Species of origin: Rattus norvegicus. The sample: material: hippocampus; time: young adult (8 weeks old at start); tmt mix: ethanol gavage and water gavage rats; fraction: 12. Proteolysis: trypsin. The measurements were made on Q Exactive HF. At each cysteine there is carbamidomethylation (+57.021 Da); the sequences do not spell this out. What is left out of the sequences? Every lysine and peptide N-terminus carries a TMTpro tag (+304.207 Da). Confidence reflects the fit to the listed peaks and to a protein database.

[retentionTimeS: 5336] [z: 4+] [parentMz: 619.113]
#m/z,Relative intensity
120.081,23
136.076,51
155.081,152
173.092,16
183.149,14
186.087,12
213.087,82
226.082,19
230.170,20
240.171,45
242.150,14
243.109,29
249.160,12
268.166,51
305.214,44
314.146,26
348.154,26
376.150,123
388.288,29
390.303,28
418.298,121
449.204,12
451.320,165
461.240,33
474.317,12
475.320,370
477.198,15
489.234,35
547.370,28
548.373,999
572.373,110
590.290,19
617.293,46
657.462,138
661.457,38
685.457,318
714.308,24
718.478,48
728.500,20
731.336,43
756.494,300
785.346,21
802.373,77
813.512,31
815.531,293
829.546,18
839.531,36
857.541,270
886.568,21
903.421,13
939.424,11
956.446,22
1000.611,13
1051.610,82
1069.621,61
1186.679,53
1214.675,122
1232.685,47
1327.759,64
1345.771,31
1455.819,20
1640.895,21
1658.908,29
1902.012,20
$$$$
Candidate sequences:
#1 IGPIATPDYIQNAPGLPK	99%
Intensity explained: 89%; Bond coverage: 16 of 17; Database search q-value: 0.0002; Protein: Propionate--CoA ligase (Acss2, A0A8I6GJ11); Residues: 666-683; Species: Rattus norvegicus; Measured neutral mass: 2472.423 Da; Residues whose order the peaks leave open: P7-D8
Marked peaks:
imm. Y: 136.08
internal-GP: 155.08
internal-AT: 173.09
internal-NA: 186.09
internal-PD: 213.09
internal-IQ: 242.15
internal-QN: 243.11
internal-GPI: 268.17
cleaved tag: 305.21
internal-QNA: 314.15
internal-PDY: 376.15
a1: 390.30
b1: 418.30
y1: 451.32
b2: 475.32
internal-TPDY: 477.20
internal-PDYI: 489.23
y2: 548.37
b3: 572.37
internal-PDYIQ: 617.29
a4: 657.46
y3: 661.46
b4: 685.46
y4: 718.48
a5: 728.50
internal-PDYIQN: 731.34
b5: 756.49
y5: 815.53
a6: 829.55
b6-H2O: 839.53
b6: 857.54
y6: 886.57
y7: 1000.61
b8-H2O: 1051.61
b8: 1069.62
b9-H2O: 1214.68
b9: 1232.69
b10-H2O: 1327.76
b10: 1345.77
b11-H2O: 1455.82
b13-H2O: 1640.90
b13: 1658.91